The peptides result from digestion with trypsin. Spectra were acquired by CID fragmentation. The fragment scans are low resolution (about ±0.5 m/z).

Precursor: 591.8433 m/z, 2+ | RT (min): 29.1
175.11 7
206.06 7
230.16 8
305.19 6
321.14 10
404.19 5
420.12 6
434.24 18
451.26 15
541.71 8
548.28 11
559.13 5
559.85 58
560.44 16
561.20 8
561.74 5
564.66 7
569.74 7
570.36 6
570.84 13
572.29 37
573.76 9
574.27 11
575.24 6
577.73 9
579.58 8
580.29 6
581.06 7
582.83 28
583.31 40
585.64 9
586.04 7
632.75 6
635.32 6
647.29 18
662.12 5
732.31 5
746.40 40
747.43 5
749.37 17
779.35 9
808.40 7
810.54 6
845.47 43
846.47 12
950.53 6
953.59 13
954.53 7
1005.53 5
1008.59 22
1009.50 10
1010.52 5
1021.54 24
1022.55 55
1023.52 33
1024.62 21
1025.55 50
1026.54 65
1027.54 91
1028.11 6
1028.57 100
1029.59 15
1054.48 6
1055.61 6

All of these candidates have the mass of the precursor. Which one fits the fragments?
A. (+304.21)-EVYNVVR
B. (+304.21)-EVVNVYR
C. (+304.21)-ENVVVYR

The answer is C, (+304.21)-ENVVVYR. Matched b and y ions: 5 for A, 7 for B and 9 for C.

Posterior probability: 0.98
Peak labels: b5 (845.47), b4 (746.40), precursor-H2O^2 (582.83), b6 (1008.59), b3 (647.29), b1 (434.24), y6 (749.37), b5 isotope (846.47), b2 (548.28), b6 isotope (1009.50), y2-NH3 (321.14), y1 (175.11), y3-NH3 (420.12), y5 (635.32), y6-NH3 (732.31), b4 isotope (747.43)